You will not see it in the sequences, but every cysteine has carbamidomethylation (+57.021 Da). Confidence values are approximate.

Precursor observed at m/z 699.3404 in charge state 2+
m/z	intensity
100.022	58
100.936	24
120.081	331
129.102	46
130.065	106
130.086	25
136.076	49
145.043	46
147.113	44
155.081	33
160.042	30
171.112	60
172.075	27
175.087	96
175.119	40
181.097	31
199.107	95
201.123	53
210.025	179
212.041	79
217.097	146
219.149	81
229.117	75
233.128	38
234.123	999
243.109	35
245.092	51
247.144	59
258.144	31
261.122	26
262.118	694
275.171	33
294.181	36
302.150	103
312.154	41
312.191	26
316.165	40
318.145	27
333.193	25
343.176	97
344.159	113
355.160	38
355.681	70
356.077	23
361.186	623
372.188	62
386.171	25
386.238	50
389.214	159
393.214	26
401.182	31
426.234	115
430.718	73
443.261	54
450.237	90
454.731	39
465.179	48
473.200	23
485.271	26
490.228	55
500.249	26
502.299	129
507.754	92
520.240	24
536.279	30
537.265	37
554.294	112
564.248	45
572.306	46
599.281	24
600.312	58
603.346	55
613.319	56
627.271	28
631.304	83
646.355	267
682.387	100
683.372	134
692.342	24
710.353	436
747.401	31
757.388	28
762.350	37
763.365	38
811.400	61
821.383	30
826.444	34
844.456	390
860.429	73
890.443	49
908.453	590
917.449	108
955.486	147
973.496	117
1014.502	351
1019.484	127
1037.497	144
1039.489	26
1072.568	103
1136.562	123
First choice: NFVEPTPYGM[+15.9949]VK, 99%
PTMs: oxidation on M10
Precursor mass error: -2.5 ppm
Bonds covered: 8 of 11
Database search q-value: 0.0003
Organism: Segatella baroniae
Stretches of unproven order: N1-F2, P7-Y8, M10-V11
Fragment assignments:
F immonium	120.081
y1-H2O	129.102
y1-NH3	130.086
Y immonium	136.076
y1	147.113
int PT-CO	171.112
int PT-H2O	181.097
int PT	199.107
int VE-CO	201.123
int FV-CO	219.149
int VE	229.117
int PY-CO	233.128
a2	234.123
b2-NH3	245.092
int FV	247.144
int PY	261.122
b2	262.118
int PYG	318.145
a3	333.193
b3-H2O	343.176
b3-NH3	344.159
y6++	355.681
b3	361.186
y4-CH4SO	386.238
y3	393.214
y4	450.237
y8++	454.731
int PYGM[+15.9949]	465.179
b4-NH3	473.200
b4	490.228
int PYGM[+15.9949]V	564.248
y6-CH4SO	646.355
y6	710.353
y7-CH4SO	747.401
y7	811.400
y8-CH4SO	844.456
y8-H2O	890.443
y8	908.453
y9-CH4SO	973.496
y9-H2O	1019.484
y9	1037.497
y10-CH4SO	1072.568
y10	1136.562

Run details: The origin of the sample is Segatella baroniae B14. Sample details: strain: B14; material: cells; medium: M2-B. Enzyme: trypsin. Fragmentation by HCD; spectra measured on Q Exactive HF.